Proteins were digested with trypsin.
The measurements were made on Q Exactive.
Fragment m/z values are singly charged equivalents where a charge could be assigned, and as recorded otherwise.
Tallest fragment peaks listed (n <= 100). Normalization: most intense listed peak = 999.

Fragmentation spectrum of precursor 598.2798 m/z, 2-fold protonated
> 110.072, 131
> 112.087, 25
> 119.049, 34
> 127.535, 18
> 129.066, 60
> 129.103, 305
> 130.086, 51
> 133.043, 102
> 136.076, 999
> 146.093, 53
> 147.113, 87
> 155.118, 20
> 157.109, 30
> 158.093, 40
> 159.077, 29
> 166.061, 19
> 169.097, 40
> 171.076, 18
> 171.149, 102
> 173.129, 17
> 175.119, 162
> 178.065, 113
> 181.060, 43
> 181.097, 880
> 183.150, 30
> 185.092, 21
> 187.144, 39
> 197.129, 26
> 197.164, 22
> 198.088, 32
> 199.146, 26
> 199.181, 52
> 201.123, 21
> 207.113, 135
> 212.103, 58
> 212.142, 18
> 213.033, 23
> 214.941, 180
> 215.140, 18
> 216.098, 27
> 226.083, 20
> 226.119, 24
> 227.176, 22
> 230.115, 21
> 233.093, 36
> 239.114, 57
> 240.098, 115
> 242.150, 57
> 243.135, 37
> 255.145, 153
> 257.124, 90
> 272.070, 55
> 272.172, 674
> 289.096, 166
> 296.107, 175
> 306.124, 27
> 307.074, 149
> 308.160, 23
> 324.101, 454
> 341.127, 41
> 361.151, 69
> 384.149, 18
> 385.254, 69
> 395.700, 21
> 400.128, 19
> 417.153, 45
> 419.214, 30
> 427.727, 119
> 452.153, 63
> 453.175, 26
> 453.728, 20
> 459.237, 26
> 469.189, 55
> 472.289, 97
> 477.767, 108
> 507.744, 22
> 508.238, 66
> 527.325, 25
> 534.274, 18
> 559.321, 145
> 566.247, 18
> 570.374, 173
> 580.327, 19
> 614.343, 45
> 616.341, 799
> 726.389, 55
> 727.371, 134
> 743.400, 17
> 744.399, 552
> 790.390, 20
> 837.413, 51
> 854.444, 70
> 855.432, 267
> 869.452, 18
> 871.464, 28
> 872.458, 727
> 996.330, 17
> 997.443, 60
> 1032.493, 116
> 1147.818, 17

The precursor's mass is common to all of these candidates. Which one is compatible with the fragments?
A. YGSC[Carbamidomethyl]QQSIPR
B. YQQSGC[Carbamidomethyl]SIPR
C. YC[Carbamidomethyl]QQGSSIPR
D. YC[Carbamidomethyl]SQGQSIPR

C, namely YC[Carbamidomethyl]QQGSSIPR. b and y ions matched to peaks: 5 for A, 5 for B, 10 for C and 7 for D.

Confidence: 99%
Fragment matches: 175.119 y1 +R, 272.172 y2 +P, 385.254 y3 +I, 472.289 y4 +S, 559.321 y5 +S, 616.341 y6 +G, 744.399 y7 +Q, 872.458 y8 +Q, 1032.493 y9 +C[Carbamidomethyl], 324.101 b2 +YC[Carbamidomethyl], 157.109 y1-H2O, 158.093 y1-NH3, 255.145 y2-NH3, 726.389 y7-H2O, 727.371 y7-NH3, 854.444 y8-H2O, 855.432 y8-NH3, 427.727 y8-H2O^2, 507.744 y9-H2O^2, 508.238 y9-NH3^2, 296.107 a2, 173.129 internal SI-CO, 201.123 internal SI, 257.124 internal QQ, 289.096 internal C[Carbamidomethyl]Q, 417.153 internal C[Carbamidomethyl]QQ, 112.087 imm R-NH3, 133.043 imm C(cam), 136.076 imm Y